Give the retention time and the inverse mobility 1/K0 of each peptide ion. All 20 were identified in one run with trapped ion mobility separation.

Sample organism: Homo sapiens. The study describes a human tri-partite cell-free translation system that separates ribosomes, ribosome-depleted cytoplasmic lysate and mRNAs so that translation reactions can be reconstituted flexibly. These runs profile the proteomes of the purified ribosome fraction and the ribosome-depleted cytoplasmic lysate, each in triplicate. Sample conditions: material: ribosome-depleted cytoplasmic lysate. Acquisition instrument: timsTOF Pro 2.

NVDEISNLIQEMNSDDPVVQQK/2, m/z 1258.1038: 101.7 min, 1/K0 1.286
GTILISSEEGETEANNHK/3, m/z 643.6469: 37.7 min, 1/K0 0.899
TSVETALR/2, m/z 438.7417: 27.1 min, 1/K0 0.780
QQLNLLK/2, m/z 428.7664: 87.0 min, 1/K0 0.775
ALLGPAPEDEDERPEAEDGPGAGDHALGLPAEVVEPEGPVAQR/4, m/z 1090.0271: 82.9 min, 1/K0 1.043
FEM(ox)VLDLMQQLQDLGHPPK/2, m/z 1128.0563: 104.3 min, 1/K0 1.344
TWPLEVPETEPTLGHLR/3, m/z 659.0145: 84.4 min, 1/K0 0.954
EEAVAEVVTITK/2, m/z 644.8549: 60.8 min, 1/K0 0.957
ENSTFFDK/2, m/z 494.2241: 35.6 min, 1/K0 0.806
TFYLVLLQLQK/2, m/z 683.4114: 104.3 min, 1/K0 1.022
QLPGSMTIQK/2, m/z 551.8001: 43.0 min, 1/K0 0.855
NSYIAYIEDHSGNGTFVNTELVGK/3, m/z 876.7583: 83.2 min, 1/K0 0.982
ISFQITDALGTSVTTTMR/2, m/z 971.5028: 95.4 min, 1/K0 1.149
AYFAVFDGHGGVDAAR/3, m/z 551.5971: 64.9 min, 1/K0 0.809
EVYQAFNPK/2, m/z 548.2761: 40.4 min, 1/K0 0.871
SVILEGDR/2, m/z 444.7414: 30.6 min, 1/K0 0.807
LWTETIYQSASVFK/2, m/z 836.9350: 89.8 min, 1/K0 1.087
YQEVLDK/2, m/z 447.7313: 22.9 min, 1/K0 0.787
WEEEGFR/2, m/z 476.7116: 36.8 min, 1/K0 0.764
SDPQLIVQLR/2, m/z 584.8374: 67.9 min, 1/K0 0.900